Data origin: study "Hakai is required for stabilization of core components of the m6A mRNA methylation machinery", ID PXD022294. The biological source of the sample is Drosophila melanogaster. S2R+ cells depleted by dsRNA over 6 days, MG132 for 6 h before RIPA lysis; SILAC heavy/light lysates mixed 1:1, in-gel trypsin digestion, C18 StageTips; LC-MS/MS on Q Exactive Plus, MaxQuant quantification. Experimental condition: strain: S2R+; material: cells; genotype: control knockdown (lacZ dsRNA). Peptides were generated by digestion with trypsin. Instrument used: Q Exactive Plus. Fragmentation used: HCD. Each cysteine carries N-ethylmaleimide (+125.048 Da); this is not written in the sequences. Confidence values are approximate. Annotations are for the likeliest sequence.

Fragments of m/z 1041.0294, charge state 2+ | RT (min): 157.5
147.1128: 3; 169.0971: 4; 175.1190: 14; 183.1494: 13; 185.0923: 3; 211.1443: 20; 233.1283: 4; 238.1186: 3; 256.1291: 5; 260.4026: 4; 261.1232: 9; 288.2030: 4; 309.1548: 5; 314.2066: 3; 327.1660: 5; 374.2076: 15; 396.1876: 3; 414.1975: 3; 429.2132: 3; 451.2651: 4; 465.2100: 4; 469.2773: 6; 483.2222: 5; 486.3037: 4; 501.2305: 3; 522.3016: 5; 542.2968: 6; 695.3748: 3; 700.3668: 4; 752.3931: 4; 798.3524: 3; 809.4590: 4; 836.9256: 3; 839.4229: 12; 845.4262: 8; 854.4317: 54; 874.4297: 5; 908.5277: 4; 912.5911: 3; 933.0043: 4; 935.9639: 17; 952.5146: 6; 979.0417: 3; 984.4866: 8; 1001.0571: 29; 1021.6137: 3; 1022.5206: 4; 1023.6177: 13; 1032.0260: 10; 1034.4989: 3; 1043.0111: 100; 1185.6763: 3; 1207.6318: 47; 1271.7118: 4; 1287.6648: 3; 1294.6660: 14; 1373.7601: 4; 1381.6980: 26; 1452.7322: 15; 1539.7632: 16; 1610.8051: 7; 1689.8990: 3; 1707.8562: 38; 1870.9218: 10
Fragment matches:
| m/z | ion |
|---|---|
| 175.1190 | y1 |
| 288.2030 | y2 |
| 451.2651 | y3 |
| 522.3016 | y4 |
| 752.3931 | y6 |
| 839.4229 | y7 |
| 952.5146 | y8 |
| 1207.6318 | y11 |
| 1294.6660 | y12 |
| 1381.6980 | y13 |
| 1452.7322 | y14 |
| 1539.7632 | y15 |
| 1610.8051 | y16 |
| 1707.8562 | y17 |
| 854.4317 | y17 2+ |
| 1870.9218 | y18 |
| 935.9639 | y18 2+ |
| 984.4866 | y19 2+ |
| 211.1443 | b2 |
| 374.2076 | b3 |
| 542.2968 | b5 |
| 700.3668 | b7 |
| 874.4297 | b9 |
| 1022.5206 | y9-NH3 |
| 845.4262 | y17-H2O 2+ |
| 183.1494 | a2 |
| 1032.0260 | precursor-H2O 2+ |
| 169.0971 | int. PA |
| 185.0923 | int. SP |
| 233.1283 | int. PY-CO |
| 238.1186 | int. PAS-H2O |
| 256.1291 | int. PAS |
| 261.1232 | int. PY |
| 327.1660 | int. PASA |
| 414.1975 | int. PASAS |
| 429.2132 | int. PYPA |
| 501.2305 | int. PASASS |
Best hit: LPYPASASSPASLSTEAYIR (confident, 99%)
Molecular formula: C93H145N23O31
Explained intensity: 65%
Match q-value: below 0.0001
Protein match: RanBP21 (Ranbp21, Q9BP41)
Residues: 414-433
Residues the ladder does not order: P10-S12, T15-E16